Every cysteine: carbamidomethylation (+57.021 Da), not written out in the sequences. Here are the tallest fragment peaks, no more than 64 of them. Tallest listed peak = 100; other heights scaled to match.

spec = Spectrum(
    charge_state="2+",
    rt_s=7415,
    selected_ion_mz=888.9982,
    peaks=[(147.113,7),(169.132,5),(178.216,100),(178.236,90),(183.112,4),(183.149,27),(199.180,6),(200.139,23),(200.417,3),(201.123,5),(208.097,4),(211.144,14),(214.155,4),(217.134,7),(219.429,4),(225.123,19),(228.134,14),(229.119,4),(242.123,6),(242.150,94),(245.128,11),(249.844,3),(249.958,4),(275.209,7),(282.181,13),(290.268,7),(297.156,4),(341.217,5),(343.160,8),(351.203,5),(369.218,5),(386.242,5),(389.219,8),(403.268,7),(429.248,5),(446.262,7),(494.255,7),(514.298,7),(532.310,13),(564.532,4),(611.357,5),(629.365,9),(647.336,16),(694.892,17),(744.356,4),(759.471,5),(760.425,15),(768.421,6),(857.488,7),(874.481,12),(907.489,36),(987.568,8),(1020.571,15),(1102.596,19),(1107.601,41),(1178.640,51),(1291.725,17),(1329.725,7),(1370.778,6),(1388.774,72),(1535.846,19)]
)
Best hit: LQFPIASIFLDEQKK (99%)
Molecular formula: C84H133N19O23
Calculated monoisotopic mass: 1775.9822 Da
Explained intensity: 60%
Bond coverage: 13 of 14
Neutral mass: 1775.982 Da
Fragment assignments: 147.113 y1, 275.209 y2, 403.268 y3, 532.310 y4, 647.336 y5, 760.425 y6, 907.489 y7, 1020.571 y8, 1107.601 y9, 1178.640 y10, 1291.725 y11, 1388.774 y12, 694.892 y12^2+, 1535.846 y13, 768.421 y13^2+, 242.150 b2, 389.219 b3, 386.242 y3-NH3, 514.298 y4-H2O, 1370.778 y12-H2O, 225.123 b2-NH3, 214.155 a2, 183.112 internal SI-H2O, 183.149 internal PI-CO, 201.123 internal SI, 211.144 internal PI, 217.134 internal FP-CO, 229.119 internal LD, 245.128 internal FP, 282.181 internal PIA, 429.248 internal FPIA, 629.365 internal PIASIF

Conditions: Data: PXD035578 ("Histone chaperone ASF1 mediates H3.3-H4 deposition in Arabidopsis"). The sample was sourced from Arabidopsis thaliana. Co-immunoprecipitation of epitope-tagged ASF1 from young inflorescences; urea digestion with Lys-C and trypsin; C18 desalting; 140 min nano-LC gradient on an in-house ReproSil C18 column; Orbitrap Fusion/Lumos MS/MS. Recorded for this sample: strain: Col-0; method: IP-MS, 140 min gradient, Orbitrap. Digestion enzyme: trypsin. Frag. method: HCD.